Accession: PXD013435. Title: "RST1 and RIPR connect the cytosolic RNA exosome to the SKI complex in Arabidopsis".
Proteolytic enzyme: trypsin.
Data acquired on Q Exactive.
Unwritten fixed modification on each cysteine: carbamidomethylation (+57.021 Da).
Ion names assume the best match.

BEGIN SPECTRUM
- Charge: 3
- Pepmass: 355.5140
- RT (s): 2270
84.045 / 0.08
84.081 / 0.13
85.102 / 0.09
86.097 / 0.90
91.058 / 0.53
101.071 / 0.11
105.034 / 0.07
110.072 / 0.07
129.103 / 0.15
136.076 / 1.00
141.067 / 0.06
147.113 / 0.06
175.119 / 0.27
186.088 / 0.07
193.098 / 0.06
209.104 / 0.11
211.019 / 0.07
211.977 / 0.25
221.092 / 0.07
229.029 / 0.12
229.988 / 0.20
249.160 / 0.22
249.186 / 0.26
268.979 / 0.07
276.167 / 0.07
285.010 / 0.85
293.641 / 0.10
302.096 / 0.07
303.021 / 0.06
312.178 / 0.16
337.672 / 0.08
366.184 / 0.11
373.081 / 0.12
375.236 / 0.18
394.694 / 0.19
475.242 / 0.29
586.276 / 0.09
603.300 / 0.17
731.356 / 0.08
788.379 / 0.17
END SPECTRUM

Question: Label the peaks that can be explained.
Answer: y1 +R at 175.119, y2 +H at 312.178, y3 +Y at 475.242, y4 +Q at 603.300, y5^2 +A at 337.672, y6 +G at 731.356, y6^2 at 366.184, y7 +G at 788.379, y7^2 at 394.694, y4-NH3 at 586.276, y4-NH3^2 at 293.641, a2 at 249.160, internal GGA at 186.088, internal YG-CO at 193.098, internal YG at 221.092, Q-NH3 immonium at 84.045, L/I immonium at 86.097, Q immonium at 101.071, H immonium at 110.072, Y immonium at 136.076

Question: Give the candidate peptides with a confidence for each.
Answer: LYGGAQYHR, 99%

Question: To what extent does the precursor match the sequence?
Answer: Since the calculated m/z is 355.5139, the error works out to +0.2 ppm.

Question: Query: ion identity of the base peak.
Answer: The peak at m/z 136.076 comes from Y immonium, that is, the immonium ion of tyrosine.

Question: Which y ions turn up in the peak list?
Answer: y1, y2, y3, y4, y5, y6 and y7.

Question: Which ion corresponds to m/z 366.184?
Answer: The ion at m/z 366.184 is y6^2, corresponding to the last 6 residues (GAQYHR), charge 2+.